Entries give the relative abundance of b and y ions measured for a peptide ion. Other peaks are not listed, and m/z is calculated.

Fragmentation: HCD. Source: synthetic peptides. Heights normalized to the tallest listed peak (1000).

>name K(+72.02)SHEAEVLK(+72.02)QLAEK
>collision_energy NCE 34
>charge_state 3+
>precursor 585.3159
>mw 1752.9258
m/z	rel_int	label
147.113	207	y1
276.155	123	y2
277.632	30	b4++
288.155	10	b2
313.151	53	b5++
347.193	302	y3
377.672	151	b6++
394.729	80	y6++
425.214	78	b3
427.206	35	b7++
451.271	94	y7++
460.277	292	y4
554.257	185	b4
583.806	41	b9++
588.335	387	y5
625.294	267	b5
647.836	11	b10++
754.337	1000	b6
777.412	38	y13++
788.451	760	y6
853.405	826	b7
901.535	389	y7
966.489	374	b8
1000.604	53	y8
1166.605	37	b9
1294.664	16	b10

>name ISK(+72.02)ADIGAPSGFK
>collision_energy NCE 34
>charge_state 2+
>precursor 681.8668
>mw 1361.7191
m/z	rel_int	label
147.113	165	y1
201.123	131	b2
294.181	53	y2
351.203	106	y3
379.208	87	b7++
401.239	113	b3
438.235	51	y4
472.277	76	b4
535.280	1000	b11++
535.287	1000	y5
581.809	50	y11++
587.304	117	b5
606.325	197	y6
663.346	833	y7
776.430	430	y8
891.457	772	y9
962.494	911	y10
1162.610	152	y11
1249.642	174	y12

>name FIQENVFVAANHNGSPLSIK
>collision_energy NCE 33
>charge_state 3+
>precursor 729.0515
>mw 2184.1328
m/z	rel_int	label
147.113	583	y1
260.197	492	y2
261.160	499	b2
347.229	489	y3
389.218	302	b3
476.764	112	y9++
518.261	81	b4
533.786	94	y10++
557.366	567	y5
569.304	181	y11++
604.823	561	y12++
632.304	62	b5
654.357	361	y13++
701.419	378	y7
727.891	1000	y14++
731.372	134	b6
771.378	72	b14++
777.425	246	y15++
815.462	479	y8
834.447	236	y16++
898.968	362	y17++
952.521	433	y9
962.997	221	y18++
963.479	275	b18++
1066.564	420	y10
1137.601	608	y11
1208.638	985	y12
1307.707	542	y13
1454.775	426	y14
1667.886	56	y16

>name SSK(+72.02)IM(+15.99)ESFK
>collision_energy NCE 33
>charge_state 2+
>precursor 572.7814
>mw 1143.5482
m/z	rel_int	label
147.113	333	y1
175.071	181	b2
294.181	161	y2
375.187	318	b3
381.213	260	y3
485.749	286	y7++
488.271	28	b4
510.256	250	y4
657.291	707	y5
770.375	1000	y6
970.491	313	y7
1057.523	35	y8

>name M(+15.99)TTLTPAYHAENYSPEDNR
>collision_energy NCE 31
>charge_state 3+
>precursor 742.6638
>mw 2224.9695
m/z	rel_int	label
175.119	1000	y1
249.090	220	b2
289.162	322	y2
315.646	41	y5++
404.189	29	y3
463.222	27	b4
516.745	21	b9++
533.231	22	y4
564.270	354	b5
630.284	65	y5
666.284	94	y11++
717.316	58	y6
747.816	26	y12++
783.334	8	y13++
831.861	309	y14++
847.380	33	b15++
880.380	66	y7
882.385	186	y15++
938.927	75	y16++
989.451	89	y17++
994.422	55	y8
1103.519	20	b10
1123.465	84	y9
1194.502	54	y10
1331.561	88	y11
1494.624	19	y12
1662.714	12	y14